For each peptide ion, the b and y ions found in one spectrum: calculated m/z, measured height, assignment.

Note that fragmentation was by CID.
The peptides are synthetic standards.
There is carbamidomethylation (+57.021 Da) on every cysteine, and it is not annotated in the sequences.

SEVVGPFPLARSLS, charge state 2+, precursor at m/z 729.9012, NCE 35
217.082 = 6 b2
219.134 = 1 y2
306.166 = 1 y3
316.150 = 21 b3
372.224 = 1 y7++
415.219 = 14 b4
445.758 = 2 y8++
462.267 = 7 y4
472.240 = 11 b5
494.285 = 6 y9++
522.795 = 11 y10++
533.304 = 10 y5
569.293 = 5 b6
572.330 = 34 y11++
577.322 = 3 b11++
620.838 = 7 b12++
621.864 = 31 y12++
646.388 = 3 y6
677.380 = 100 b13++
686.385 = 4 y13++
716.361 = 10 b7
743.441 = 26 y7
813.414 = 2 b8
890.509 = 2 y8
926.498 = 8 b9
987.562 = 49 y9
997.535 = 5 b10
1044.584 = 82 y10
1143.652 = 17 y11
1153.636 = 4 b11
1240.668 = 3 b12
1242.720 = 2 y12
1353.753 = 1 b13

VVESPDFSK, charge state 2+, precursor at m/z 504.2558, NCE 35
147.113 = 1 y1
199.144 = 24 b2
234.145 = 1 y2
297.150 = 1 y5++
328.187 = 6 b3
381.213 = 1 y3
405.187 = 1 y7++
415.219 = 4 b4
454.722 = 2 y8++
496.240 = 5 y4
512.271 = 1 b5
593.293 = 7 y5
627.298 = 1 b6
680.325 = 18 y6
774.367 = 1 b7
809.368 = 100 y7
861.399 = 1 b8
908.436 = 2 y8

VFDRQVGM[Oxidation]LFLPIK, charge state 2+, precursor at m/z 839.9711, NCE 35
247.144 = 1 b2
260.197 = 1 y2
357.250 = 50 y3
362.171 = 1 b3
439.264 = 1 y7++
470.334 = 14 y4
475.232 = 4 b8++
518.272 = 4 b4
581.339 = 3 y10++
605.308 = 7 b10++
617.402 = 5 y5
646.331 = 4 b5
659.389 = 17 y11++
661.850 = 6 b11++
710.376 = 7 b12++
716.903 = 4 y12++
730.486 = 7 y6
745.399 = 10 b6
766.918 = 4 b13++
802.421 = 7 b7
877.522 = 1 y7
934.543 = 7 y8
949.456 = 7 b8
1033.611 = 4 y9
1062.540 = 13 b9
1161.670 = 3 y10
1209.609 = 24 b10
1317.771 = 1 y11
1322.693 = 100 b11
1419.745 = 1 b12
1432.798 = 1 y12
1532.829 = 7 b13